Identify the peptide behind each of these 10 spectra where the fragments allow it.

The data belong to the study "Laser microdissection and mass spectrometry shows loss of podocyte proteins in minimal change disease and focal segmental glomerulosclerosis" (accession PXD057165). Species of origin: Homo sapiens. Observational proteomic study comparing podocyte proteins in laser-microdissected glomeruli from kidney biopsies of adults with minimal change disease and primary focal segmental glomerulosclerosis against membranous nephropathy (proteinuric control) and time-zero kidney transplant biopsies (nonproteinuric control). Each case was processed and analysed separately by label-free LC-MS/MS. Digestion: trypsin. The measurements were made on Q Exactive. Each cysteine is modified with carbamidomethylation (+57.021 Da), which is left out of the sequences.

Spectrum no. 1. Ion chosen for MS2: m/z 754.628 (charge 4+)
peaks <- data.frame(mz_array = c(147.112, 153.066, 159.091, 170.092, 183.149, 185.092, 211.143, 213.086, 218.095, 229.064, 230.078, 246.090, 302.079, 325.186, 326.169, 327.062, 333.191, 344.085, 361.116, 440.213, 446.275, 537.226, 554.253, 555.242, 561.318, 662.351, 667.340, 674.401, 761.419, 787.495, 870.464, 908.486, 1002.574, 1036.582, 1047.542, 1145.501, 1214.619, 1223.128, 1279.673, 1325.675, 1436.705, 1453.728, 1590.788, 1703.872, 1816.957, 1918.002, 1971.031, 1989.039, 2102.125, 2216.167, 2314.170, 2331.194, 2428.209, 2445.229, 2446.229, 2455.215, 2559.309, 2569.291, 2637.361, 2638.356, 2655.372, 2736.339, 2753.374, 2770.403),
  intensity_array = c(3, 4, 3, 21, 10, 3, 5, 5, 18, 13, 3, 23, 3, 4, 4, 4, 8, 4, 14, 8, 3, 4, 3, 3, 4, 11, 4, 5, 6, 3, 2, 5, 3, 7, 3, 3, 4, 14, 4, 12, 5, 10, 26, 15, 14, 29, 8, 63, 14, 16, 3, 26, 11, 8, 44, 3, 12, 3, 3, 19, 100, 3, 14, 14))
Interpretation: NMDPLNDNIATLLHQSSDKFVSELWK
Probability correct: 0.99
Formula: C133H207N35O43S; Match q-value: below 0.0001; Protein's organism: Homo sapiens
Peak annotations: [(147.11, "y1+"), (333.19, "y2+"), (446.28, "y3+"), (662.35, "y5+"), (761.42, "y6+"), (908.49, "y7+"), (1036.58, "y8+"), (1325.68, "y11+"), (1453.73, "y12+"), (1590.79, "y13+"), (1703.87, "y14+"), (1816.96, "y15+"), (1918.00, "y16+"), (1989.04, "y17+"), (2102.13, "y18+"), (2216.17, "y19+"), (2331.19, "y20+"), (2445.23, "y21+"), (1223.13, "y21++"), (1279.67, "y22++"), (2655.37, "y23+"), (2770.40, "y24+"), (246.09, "b2+"), (361.12, "b3+"), (1436.71, "y12-NH3+"), (1971.03, "y17-H2O+"), (2314.17, "y20-NH3+"), (2428.21, "y21-NH3+"), (1214.62, "y21-NH3++"), (2637.36, "y23-H2O+"), (2638.36, "y23-NH3+"), (2753.37, "y24-NH3+"), (229.06, "b2-NH3+"), (218.10, "a2+"), (183.15, "internal PL-CO"), (185.09, "internal DP-CO"), (211.14, "internal PL"), (213.09, "internal DP"), (230.08, "internal ND"), (325.19, "internal PLN"), (326.17, "internal DPL"), (440.21, "internal DPLN"), (554.25, "internal PLNDN"), (667.34, "internal PLNDNI"), (159.09, "imm(W)")]

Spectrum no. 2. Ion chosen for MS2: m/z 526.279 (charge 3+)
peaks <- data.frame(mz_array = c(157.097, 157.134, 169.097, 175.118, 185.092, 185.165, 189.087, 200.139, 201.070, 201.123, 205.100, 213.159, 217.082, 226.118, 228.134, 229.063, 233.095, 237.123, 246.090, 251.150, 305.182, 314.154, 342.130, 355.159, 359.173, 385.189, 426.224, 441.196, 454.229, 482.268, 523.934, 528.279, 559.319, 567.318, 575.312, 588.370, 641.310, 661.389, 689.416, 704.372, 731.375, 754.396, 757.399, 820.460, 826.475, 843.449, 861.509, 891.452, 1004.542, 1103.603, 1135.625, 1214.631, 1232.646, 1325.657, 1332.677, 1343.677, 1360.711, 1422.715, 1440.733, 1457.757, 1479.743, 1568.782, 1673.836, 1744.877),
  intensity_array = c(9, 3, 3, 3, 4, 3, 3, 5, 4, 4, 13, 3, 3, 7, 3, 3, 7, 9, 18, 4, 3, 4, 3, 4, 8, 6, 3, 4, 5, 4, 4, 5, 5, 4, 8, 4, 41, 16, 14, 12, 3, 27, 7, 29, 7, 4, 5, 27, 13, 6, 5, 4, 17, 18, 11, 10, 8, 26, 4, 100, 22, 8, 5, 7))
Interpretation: DPEVFQTVSEGLKK
Probability correct: 0.90
Formula: C70H113N17O24; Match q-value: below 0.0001; Protein's organism: Homo sapiens
Peak annotations: [(661.39, "y6+"), (861.51, "y8+"), (342.13, "b3+"), (441.20, "b4+"), (185.09, "a2+")]

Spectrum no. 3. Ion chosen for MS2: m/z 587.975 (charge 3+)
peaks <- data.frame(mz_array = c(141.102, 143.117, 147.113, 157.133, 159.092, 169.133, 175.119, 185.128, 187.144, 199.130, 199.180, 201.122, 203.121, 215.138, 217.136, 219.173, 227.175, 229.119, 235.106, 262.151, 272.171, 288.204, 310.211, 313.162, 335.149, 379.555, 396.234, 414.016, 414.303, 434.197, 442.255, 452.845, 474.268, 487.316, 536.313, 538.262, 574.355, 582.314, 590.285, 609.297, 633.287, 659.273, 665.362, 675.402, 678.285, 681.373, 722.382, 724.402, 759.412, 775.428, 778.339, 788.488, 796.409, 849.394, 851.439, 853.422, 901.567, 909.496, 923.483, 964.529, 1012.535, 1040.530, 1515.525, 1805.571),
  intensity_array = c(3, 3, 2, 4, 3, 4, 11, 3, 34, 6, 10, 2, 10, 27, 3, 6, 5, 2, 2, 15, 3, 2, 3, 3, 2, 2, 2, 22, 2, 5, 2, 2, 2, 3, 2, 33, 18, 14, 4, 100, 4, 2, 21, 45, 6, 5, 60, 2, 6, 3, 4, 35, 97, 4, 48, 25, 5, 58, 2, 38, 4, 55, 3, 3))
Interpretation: RPAAWVDLMIAFESR
Probability correct: 0.99
Formula: C80H124N22O21S; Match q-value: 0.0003; Protein's organism: Homo sapiens
Peak annotations: [(175.12, "y1+"), (262.15, "y2+"), (538.26, "y4+"), (609.30, "y5+"), (722.38, "y6+"), (853.42, "y7+"), (396.23, "b4+"), (582.31, "b5+"), (796.41, "b7+"), (909.50, "b8+"), (1040.53, "b9+"), (1012.54, "a9+"), (157.13, "internal IA-CO"), (185.13, "internal IA"), (201.12, "internal DL-CO"), (229.12, "internal DL"), (159.09, "imm(W)")]

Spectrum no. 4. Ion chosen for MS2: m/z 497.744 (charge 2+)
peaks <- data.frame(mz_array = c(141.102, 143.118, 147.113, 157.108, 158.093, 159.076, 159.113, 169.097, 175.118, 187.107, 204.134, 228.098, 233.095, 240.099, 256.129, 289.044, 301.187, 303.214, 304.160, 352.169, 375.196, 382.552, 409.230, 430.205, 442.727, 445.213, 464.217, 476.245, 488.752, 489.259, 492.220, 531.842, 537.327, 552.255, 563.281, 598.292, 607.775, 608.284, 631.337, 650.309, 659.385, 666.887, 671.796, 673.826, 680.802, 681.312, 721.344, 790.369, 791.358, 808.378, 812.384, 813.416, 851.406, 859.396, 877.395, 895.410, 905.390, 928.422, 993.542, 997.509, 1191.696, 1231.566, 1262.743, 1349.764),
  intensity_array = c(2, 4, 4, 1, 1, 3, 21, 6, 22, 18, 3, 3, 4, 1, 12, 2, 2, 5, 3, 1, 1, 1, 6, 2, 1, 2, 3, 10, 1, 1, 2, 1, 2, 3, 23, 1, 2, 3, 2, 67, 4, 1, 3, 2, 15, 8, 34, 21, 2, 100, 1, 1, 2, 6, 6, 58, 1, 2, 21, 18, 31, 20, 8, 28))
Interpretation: VSSASSTAER
Probability correct: 0.99
Formula: C38H67N13O18; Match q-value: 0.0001; Protein's organism: Homo sapiens
Peak annotations: [(175.12, "y1+"), (304.16, "y2+"), (375.20, "y3+"), (476.25, "y4+"), (563.28, "y5+"), (650.31, "y6+"), (721.34, "y7+"), (808.38, "y8+"), (895.41, "y9+"), (187.11, "b2+"), (157.11, "y1-H2O+"), (158.09, "y1-NH3+"), (352.17, "y7-H2O++"), (790.37, "y8-H2O+"), (791.36, "y8-NH3+"), (877.40, "y9-H2O+"), (169.10, "b2-H2O+"), (256.13, "b3-H2O+"), (159.11, "a2+"), (159.08, "internal SA")]

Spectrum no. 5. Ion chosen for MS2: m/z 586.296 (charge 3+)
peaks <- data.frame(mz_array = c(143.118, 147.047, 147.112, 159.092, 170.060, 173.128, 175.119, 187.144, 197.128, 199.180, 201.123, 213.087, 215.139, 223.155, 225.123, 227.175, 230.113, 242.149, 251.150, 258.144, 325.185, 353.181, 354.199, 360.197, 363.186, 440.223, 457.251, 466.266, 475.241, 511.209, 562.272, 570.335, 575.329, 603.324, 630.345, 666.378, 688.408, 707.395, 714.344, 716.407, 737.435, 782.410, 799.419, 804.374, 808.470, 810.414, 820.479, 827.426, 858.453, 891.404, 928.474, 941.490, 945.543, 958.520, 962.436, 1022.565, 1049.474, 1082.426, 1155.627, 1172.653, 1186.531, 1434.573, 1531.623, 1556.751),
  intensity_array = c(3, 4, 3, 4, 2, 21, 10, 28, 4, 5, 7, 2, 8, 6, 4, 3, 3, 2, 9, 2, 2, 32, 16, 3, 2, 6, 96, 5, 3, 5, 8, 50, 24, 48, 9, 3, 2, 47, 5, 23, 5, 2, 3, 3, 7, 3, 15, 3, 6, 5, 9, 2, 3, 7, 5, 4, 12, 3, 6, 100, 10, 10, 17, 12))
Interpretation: SLSGLLHSASGGGASGGWR
Probability correct: 0.90
Formula: C74H117N25O25; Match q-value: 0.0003; Protein's organism: Homo sapiens
Peak annotations: [(175.12, "y1+"), (475.24, "y4+"), (562.27, "y5+"), (804.37, "y9+"), (891.40, "y10+"), (962.44, "y11+"), (1049.47, "y12+"), (1186.53, "y13+"), (1556.75, "y17+"), (201.12, "b2+"), (173.13, "a2+"), (159.09, "imm(W)")]

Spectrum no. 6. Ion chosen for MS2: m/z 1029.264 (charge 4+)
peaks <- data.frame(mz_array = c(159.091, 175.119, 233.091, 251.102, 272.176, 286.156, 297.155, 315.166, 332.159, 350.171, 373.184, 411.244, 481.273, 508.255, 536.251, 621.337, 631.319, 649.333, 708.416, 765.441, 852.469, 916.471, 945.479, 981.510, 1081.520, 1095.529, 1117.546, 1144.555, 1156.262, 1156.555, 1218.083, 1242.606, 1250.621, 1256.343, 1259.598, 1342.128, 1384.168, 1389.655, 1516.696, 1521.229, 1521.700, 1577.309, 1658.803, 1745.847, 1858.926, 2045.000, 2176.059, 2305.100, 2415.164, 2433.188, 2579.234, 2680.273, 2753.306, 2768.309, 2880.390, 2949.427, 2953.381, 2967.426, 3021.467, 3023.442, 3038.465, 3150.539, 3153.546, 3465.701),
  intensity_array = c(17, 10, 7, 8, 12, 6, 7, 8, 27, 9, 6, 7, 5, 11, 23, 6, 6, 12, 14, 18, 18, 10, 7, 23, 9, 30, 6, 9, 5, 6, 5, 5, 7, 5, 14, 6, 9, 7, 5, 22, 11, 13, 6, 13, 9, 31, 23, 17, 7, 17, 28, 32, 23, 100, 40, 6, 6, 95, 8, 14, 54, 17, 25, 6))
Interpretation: YSVWIGGSILASLSTFQQMWITKQEYDEAGP(ox)SIVHR
Probability correct: 0.90
Other contenders: YSVWIGGSILASLSTFQQMWITKQEYDEAGPSIVH(ox)R (0.10)
The site of the modification is ambiguous.
Formula: C187H281N47O56S; Protein's organism: Homo sapiens
Peak annotations for the leading candidate: [(175.12, "y1+"), (411.24, "y3+"), (852.47, "y8+"), (981.51, "y9+"), (1259.60, "y11+"), (1516.70, "y13+"), (1745.85, "y15+"), (1858.93, "y16+"), (2045.00, "y17+"), (2176.06, "y18+"), (2579.23, "y21+"), (2680.27, "y22+"), (1384.17, "y23++"), (2880.39, "y24+"), (2967.43, "y25+"), (3038.47, "y26+"), (3465.70, "y31+"), (251.10, "b2+"), (350.17, "b3+"), (536.25, "b4+"), (649.33, "b5+"), (2949.43, "y25-H2O+"), (3021.47, "y26-NH3+"), (233.09, "b2-H2O+"), (332.16, "b3-H2O+"), (631.32, "b5-H2O+"), (945.48, "b9-H2O+"), (1658.80, "b29-NH3++"), (508.26, "a4+"), (621.34, "a5+"), (286.16, "internal VW"), (315.17, "internal IGGS"), (373.18, "internal SVW"), (159.09, "imm(W)")]

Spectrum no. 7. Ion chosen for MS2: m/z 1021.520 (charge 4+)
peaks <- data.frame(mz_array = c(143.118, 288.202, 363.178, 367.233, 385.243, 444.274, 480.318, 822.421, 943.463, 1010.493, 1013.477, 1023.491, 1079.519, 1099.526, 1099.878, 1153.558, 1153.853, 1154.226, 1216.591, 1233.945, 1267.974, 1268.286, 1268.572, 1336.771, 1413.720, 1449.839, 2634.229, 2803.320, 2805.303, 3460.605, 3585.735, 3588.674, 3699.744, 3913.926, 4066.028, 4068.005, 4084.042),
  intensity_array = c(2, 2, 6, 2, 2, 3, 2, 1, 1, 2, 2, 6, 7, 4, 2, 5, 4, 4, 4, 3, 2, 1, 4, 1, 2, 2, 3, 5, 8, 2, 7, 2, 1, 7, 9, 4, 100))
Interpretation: GILTLKYPIEHGIITNWDDMEKIWHHTFYNELR
Probability correct: 0.60
Peak annotations: [(288.20, "y2+"), (1079.52, "y8+"), (1216.59, "y9+"), (822.42, "y12++"), (3585.74, "y28+"), (385.24, "b4+"), (943.46, "y14-H2O++"), (367.23, "b4-H2O+"), (480.32, "b5-H2O+"), (143.12, "a2+")]

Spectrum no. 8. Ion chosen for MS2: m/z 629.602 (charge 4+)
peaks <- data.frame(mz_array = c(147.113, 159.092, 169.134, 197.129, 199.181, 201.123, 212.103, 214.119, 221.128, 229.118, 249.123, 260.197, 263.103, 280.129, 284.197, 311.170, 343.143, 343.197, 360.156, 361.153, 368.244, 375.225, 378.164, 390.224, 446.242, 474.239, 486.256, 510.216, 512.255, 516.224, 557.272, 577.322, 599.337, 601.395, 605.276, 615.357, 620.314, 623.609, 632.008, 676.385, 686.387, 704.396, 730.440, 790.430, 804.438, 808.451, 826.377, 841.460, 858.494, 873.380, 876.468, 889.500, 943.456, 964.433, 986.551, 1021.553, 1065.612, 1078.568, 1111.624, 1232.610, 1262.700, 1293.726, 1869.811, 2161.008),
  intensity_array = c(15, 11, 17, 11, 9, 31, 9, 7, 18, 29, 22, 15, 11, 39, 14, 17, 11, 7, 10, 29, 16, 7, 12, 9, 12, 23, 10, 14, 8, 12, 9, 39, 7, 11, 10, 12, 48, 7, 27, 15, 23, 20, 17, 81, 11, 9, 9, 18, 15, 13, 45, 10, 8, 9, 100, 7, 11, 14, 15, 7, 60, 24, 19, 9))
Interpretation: VETGVLKPGMVVTFAPVNVTTEVK
Probability correct: 0.90
Formula: C114H191N27O34S; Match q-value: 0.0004
Peak annotations: [(147.11, "y1+"), (375.23, "y3+"), (577.32, "y5+"), (676.39, "y6+"), (790.43, "y7+"), (889.50, "y8+"), (986.55, "y9+"), (229.12, "b2+"), (486.26, "b5+"), (599.34, "b6+"), (1111.62, "b11+"), (1293.73, "b13-H2O+"), (201.12, "a2+"), (311.17, "internal PVN")]

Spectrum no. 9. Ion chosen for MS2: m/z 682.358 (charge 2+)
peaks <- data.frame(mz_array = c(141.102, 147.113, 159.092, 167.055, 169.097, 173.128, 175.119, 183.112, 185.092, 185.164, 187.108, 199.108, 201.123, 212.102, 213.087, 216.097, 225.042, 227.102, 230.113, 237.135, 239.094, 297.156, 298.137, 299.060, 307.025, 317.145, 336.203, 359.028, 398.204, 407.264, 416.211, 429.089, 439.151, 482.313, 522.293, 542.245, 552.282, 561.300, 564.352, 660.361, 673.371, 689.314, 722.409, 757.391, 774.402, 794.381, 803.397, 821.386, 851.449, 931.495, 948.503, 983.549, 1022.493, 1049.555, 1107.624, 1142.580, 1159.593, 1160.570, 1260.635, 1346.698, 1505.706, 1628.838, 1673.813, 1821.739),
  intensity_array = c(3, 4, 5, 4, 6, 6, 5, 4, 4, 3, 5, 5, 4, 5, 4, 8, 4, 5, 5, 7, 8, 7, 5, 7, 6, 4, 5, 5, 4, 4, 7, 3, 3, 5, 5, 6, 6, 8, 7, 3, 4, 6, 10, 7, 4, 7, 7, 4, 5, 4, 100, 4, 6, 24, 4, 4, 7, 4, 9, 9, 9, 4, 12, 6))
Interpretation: VSQTPESLDFLK
Probability correct: 0.99
Formula: C61H98N14O21; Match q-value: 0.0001; Protein's organism: Homo sapiens
Peak annotations: [(147.11, "y1+"), (407.26, "y3+"), (522.29, "y4+"), (722.41, "y6+"), (851.45, "y7+"), (948.50, "y8+"), (1049.56, "y9+"), (187.11, "b2+"), (416.21, "b4+"), (1159.59, "y10-H2O+"), (1160.57, "y10-NH3+"), (169.10, "b2-H2O+"), (297.16, "b3-H2O+"), (298.14, "b3-NH3+"), (398.20, "b4-H2O+"), (173.13, "internal SL-CO"), (183.11, "internal SL-H2O"), (199.11, "internal TP"), (201.12, "internal SL"), (212.10, "internal QT-H2O"), (216.10, "internal SQ"), (227.10, "internal PE"), (230.11, "internal QT"), (317.15, "internal SQT"), (542.25, "internal PESLD"), (689.31, "internal PESLDF")]

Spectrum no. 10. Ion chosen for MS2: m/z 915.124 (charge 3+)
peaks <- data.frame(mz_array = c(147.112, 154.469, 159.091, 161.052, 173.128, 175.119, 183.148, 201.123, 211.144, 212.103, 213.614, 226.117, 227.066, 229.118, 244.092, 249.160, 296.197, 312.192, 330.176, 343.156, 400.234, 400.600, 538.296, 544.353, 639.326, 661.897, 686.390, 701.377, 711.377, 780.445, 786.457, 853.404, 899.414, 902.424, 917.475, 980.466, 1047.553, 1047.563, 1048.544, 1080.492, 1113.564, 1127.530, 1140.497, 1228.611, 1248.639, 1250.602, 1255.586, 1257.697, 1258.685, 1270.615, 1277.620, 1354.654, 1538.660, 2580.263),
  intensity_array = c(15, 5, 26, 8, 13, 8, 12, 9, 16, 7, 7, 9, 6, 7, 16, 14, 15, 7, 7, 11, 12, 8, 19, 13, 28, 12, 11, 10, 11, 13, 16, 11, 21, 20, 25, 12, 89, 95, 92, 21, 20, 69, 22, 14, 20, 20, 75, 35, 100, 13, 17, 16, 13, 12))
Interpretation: APTIEQMKDVYIVQDLMETDLYK
Probability correct: 0.90
Formula: C122H195N27O40S2; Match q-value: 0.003; Protein's organism: Homo sapiens
Peak annotations: [(147.11, "y1+"), (538.30, "y4+"), (639.33, "y5+"), (899.41, "y7+"), (1127.53, "y9+"), (1255.59, "y10+"), (1354.65, "y11+"), (1113.56, "b10+"), (1228.61, "y20-H2O++"), (2580.26, "b22-NH3+"), (312.19, "internal PTI")]